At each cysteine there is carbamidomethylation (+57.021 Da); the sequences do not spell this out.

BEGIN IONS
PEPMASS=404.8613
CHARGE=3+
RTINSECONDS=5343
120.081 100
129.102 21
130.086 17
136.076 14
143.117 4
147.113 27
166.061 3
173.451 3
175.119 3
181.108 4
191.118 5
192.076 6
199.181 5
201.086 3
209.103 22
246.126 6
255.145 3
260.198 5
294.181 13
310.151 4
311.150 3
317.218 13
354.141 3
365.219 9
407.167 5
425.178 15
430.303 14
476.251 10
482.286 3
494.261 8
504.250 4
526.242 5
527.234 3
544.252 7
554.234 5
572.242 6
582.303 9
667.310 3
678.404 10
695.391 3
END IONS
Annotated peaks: Imm-F (120.08) | y1-H2O+ (129.10) | y1-NH3+ (130.09) | y1+ (147.11) | a2+ (181.11) | int EA (201.09) | b2+ (209.10) | y2+ (294.18) | b3+ (310.15) | int HTD (354.14) | y3+ (365.22) | b4-H2O+ (407.17) | b4+ (425.18) | y4-H2O+ (476.25) | y4+ (494.26) | a5+ (544.25) | b5-H2O+ (554.23) | b5+ (572.24)
Best candidate: AHTDFFEAFK (confidence 99%)
Mods: none | Monoisotopic mass: 1211.5611 Da | Bond coverage: 8 of 9 | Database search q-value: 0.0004 | Species: Homo sapiens | Precursor neutral mass: 1211.562 Da | Residues whose order the peaks leave open: A1-H2

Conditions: Sample source (organism): Homo sapiens. The study asks how the antiviral protein viperin affects cholesterol biosynthesis and which proteins it binds. FLAG-tagged viperin or empty vector was expressed in HEK293T cells, and anti-FLAG immunoprecipitates were analysed by label-free proteomics in triplicate to define the viperin interactome. Proteins were proteolysed with trypsin. Mass spectrometer Orbitrap Fusion, fragmentation HCD.